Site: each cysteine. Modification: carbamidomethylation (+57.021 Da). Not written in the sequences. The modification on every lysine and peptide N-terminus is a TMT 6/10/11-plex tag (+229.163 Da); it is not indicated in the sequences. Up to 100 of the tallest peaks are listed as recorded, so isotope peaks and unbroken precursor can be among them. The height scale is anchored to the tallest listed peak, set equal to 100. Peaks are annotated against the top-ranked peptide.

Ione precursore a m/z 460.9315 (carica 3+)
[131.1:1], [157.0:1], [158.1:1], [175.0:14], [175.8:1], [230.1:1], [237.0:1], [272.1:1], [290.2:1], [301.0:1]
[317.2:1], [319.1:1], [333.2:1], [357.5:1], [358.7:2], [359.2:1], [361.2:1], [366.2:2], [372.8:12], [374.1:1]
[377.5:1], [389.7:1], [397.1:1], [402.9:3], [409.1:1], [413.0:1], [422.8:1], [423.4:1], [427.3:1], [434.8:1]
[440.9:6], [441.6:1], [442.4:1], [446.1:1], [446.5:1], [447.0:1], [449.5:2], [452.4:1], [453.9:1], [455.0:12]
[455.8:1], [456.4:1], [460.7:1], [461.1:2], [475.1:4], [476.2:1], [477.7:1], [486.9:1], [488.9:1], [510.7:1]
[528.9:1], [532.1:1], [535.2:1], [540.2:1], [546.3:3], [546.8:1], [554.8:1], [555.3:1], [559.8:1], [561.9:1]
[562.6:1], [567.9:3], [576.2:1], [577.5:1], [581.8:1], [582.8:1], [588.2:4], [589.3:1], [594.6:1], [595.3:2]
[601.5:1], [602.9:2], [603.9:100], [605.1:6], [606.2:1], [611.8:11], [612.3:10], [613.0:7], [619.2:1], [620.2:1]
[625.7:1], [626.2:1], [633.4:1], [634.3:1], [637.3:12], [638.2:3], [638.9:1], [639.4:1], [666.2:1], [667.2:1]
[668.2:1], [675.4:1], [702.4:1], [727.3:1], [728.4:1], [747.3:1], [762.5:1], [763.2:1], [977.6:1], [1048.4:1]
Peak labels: 175.0 is y1 +R, 637.3 is y5, 475.1 is b2 +MN, 588.2 is b3 +I, 372.8 is b4^2+ +R, 546.3 is b7^2+ +PLH, 603.9 is b8^2+ +D, 402.9 is b8^3+, 455.0 is p-H2O^3+, 476.2 is b2 isotope, 589.3 is b3 isotope, 638.2 is y5 isotope
Peptide call: MNIRPLHDR
Confidence: 0.99
PTMs: only the fixed ones
Elemental formula: C56[13C]4H102N19[15N]O15S
Error: +4.9 ppm
Bond coverage: 5 of 8
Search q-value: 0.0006
Organism: Escherichia coli

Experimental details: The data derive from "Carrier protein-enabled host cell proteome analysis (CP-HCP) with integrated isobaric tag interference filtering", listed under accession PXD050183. The sample originates from Escherichia coli. Sample conditions: strain: DH5-alpha; material: cell lysate digest; medium: LB broth. The peptides come from proteins digested with trypsin. Instrument = Orbitrap Fusion; fragmentation = CID. The fragment scans are low resolution (about ±0.5 m/z).